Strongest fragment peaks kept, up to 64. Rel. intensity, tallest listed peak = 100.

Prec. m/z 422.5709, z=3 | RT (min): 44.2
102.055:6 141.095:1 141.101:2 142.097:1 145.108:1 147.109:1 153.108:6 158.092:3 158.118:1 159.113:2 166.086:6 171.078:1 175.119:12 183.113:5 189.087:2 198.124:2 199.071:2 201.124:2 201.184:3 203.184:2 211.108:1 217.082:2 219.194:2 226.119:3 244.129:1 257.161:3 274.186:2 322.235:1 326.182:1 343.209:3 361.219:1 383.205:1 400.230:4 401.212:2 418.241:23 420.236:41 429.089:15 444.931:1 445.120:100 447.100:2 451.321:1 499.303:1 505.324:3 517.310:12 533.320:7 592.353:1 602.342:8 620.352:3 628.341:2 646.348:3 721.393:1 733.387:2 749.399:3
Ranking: {"(itraq8)-DLSEVGSVR": "99%"}
Monoisotopic mass: 1264.6930 Da
Bonds covered: 8 of 8
Residues whose order the peaks leave open: none
Marked peaks:
- 420.236: b1
- 418.241: y4
- 517.310: y5
- 175.119: y1
- 602.342: b3-H2O
- 533.320: b2
- 102.055: imm. E
- 183.113: int(LS-H2O)
- 400.230: y4-H2O
- 620.352: b3
- 646.348: y6
- 158.092: y1-NH3
- 749.399: b4
- 257.161: y2-NH3
- 226.119: int(VGS-H2O)
- 343.209: y3-H2O
- 505.324: a2
- 401.212: y4-NH3
- 217.082: int(SE)
- 733.387: y7
- 274.186: y2
- 628.341: y6-H2O
- 189.087: int(SE-CO)
- 199.071: int(SE-H2O)
- 201.124: int(LS)
- 592.353: a3
- 361.219: y3
- 721.393: a4
- 499.303: y5-H2O
- 244.129: int(VGS)

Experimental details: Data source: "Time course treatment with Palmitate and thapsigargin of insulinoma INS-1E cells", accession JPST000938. Material from Rattus rattus was analysed. Sample conditions: material: INS-1E insulinoma cells; strain: INS-1E. The protein sample was treated with trypsin for digestion. Spectra were recorded on LTQ Orbitrap Velos using HCD fragmentation.